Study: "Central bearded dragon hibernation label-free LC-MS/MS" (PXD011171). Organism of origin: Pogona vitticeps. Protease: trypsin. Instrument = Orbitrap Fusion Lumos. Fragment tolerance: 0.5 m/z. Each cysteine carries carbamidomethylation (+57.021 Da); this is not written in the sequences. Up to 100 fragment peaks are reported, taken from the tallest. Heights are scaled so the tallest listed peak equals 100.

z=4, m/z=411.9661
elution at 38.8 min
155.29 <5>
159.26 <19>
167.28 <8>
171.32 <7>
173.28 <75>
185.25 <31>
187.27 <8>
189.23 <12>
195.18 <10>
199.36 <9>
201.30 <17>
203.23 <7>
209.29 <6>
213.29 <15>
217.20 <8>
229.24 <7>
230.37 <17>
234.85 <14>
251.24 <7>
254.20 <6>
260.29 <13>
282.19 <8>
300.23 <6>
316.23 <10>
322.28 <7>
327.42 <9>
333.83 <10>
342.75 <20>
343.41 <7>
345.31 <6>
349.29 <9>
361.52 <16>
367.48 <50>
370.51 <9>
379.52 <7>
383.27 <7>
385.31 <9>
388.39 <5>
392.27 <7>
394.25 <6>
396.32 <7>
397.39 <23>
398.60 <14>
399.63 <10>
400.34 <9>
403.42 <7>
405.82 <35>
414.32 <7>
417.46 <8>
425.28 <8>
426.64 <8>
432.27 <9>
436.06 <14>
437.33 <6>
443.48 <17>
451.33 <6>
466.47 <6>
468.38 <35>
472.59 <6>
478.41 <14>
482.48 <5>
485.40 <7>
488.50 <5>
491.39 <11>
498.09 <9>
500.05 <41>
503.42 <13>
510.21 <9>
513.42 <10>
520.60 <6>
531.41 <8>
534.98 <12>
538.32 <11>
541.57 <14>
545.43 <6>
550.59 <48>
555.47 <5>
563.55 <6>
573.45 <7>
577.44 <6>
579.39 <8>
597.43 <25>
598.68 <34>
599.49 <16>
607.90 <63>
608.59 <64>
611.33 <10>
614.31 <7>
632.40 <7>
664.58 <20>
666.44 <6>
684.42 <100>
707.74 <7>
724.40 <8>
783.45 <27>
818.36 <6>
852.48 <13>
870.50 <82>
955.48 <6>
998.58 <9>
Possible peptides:
#1 ETSLDTKSVSEAHLK (0.99)
Modified residues: none | Elemental formula: C69H117N19O27 | Calculated mass: 1643.8366 Da | Precursor error: -0.8 ppm | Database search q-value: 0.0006 | Precursor neutral mass: 1643.835 Da
Ions assigned: 199.36 y3++; 203.23 a2; 234.85 y4++; 260.29 y2; 300.23 b3-H2O; 342.75 y6++; 367.48 y10+++; 388.39 b7++; 392.27 y7++; 397.39 y3; 405.82 y11+++; 436.06 y8++; 451.33 y4-NH3; 468.38 y4; 500.05 y9++; 550.59 y10++; 579.39 y5-H2O; 597.43 y5; 607.90 y11++; 664.58 y12++; 666.44 y6-H2O; 684.42 y6; 783.45 y7; 870.50 y8; 998.58 y9